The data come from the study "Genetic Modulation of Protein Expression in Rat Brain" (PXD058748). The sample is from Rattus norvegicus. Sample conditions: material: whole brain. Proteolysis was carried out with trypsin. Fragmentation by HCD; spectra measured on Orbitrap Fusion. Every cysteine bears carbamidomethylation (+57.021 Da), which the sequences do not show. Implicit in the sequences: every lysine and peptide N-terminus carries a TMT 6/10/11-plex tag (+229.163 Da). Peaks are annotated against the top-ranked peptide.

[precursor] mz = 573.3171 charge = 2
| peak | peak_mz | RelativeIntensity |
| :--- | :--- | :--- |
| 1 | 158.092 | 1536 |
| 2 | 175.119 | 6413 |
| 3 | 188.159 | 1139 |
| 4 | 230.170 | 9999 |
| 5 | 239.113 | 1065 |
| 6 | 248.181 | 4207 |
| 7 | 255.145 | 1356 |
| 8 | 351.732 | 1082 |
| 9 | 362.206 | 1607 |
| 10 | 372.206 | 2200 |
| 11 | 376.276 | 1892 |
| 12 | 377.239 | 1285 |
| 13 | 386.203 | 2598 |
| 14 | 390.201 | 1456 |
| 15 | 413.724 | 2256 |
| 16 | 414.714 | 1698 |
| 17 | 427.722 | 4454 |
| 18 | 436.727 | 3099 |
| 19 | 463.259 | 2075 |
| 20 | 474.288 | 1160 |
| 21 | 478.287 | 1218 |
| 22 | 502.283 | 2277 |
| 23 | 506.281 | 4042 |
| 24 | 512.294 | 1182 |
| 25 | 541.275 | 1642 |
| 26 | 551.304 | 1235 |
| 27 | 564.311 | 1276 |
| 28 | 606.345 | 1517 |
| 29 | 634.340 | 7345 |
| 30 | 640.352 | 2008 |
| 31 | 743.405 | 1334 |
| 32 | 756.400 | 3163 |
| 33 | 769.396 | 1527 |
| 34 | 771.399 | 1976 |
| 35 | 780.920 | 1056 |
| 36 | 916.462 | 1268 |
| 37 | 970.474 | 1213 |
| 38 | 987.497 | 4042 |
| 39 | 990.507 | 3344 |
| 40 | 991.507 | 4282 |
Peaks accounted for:
- 175.12: y1
- 512.29: y4
- 640.35: y5
- 769.40: y6
- 377.24: b1
- 506.28: b2
- 634.34: b3
- 771.40: b4
- 386.20: b4^2
- 436.73: b5^2
- 158.09: y1-NH3
- 427.72: b5-H2O^2
- 478.29: a2
- 606.35: a3
- 743.41: a4
- 564.31: precursor-H2O^2
- 239.11: HT internal
- 230.17: intact tag
Plausible peptides:
1. FEQHTVR [firm, 99%]
Bonds covered: 6 of 6
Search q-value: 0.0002
From protein: Mitofusin-2 (Mfn2, Q8R500)
Species: Rattus norvegicus
Order taken from the database: none